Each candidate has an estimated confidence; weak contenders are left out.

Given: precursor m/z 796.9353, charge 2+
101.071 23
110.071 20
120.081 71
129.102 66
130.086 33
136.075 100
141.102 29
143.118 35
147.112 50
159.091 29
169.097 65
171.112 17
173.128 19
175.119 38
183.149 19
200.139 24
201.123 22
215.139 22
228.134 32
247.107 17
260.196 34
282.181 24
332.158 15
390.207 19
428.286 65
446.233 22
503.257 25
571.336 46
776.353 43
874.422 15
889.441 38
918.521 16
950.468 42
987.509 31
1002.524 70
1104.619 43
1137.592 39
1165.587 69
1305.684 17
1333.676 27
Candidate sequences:
1. DRLEFDLLYPAIK	0.98
Theoretical neutral mass: 1591.8610 Da
Bonds covered: 6 of 12
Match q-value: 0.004
Protein match: BPI fold-containing family B member 1 (BPIFB1, Q8TDL5)
Protein positions: 228-240
Organism: Homo sapiens
Cleavage: one end was not made by the enzyme
Residues the ladder does not order: D1-D6, P10-A11
What each peak is:
* 136.075 = Y immonium
* 120.081 = F immonium
* 1002.524 = b8
* 1165.587 = b9
* 129.102 = y1-H2O
* 169.097 = int. PA
* 428.286 = y4
* 147.112 = y1
* 776.353 = b6
* 1137.592 = a9
* 889.441 = b7
* 260.196 = y2
* 130.086 = y1-NH3
* 141.102 = int. PA-CO
* 1333.676 = b11
* 282.181 = int. PAI
* 1305.684 = a11
* 332.158 = int. YPA

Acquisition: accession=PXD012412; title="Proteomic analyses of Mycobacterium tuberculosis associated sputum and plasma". Species in the dataset: Mycobacterium tuberculosis and Homo sapiens. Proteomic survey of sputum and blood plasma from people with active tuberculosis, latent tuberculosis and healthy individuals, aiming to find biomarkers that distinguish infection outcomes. Sample conditions: extract: FASP tryptic digest. Peptides were produced with trypsin as the protease. Instrument used: Q Exactive. Fragmentation used: HCD.